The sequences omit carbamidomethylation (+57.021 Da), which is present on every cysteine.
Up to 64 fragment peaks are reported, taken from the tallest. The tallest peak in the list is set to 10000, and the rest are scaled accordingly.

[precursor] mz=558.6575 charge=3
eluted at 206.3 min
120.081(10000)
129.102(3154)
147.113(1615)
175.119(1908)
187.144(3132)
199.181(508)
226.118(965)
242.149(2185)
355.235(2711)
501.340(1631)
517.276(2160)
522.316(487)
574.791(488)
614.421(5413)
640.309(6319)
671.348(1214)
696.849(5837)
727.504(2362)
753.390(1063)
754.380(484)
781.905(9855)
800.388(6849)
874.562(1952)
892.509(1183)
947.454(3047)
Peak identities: 147.11 [y1]; 187.14 [y3++]; 501.34 [y4]; 614.42 [y5]; 727.50 [y6]; 874.56 [y7]; 671.35 [b6]; 800.39 [b7]; 947.45 [b8]; 129.10 [y1-H2O]; 522.32 [y9-NH3++]; 242.15 [internal IQ]; 355.24 [internal LIQ]; 120.08 [imm. F]
Proposed peptide: TIRQDGEFLIQLIK
Chance of being right: 0.85
Other contenders: TLRQDGEFLLQLIK [0.10]
Modifications: none; Monoisotopic mass: 1672.9512 Da; Share of listed intensity explained: 60%; Bond coverage: 7 of 13; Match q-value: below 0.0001; Protein's organism: Pseudomonas putida; Measured neutral mass: 1672.951 Da; Residues the ladder does not order: T1-G6

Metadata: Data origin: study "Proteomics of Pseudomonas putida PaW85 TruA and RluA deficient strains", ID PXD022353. Organism: Pseudomonas putida KT2440. Experimental condition: strain: PaW85 (KT2440 isogenic); material: whole cells; genotype: rluA deletion; medium: M9 glucose + casamino acids; time: mid-log phase. Proteolysis was carried out with trypsin. Data were collected on LTQ Orbitrap XL.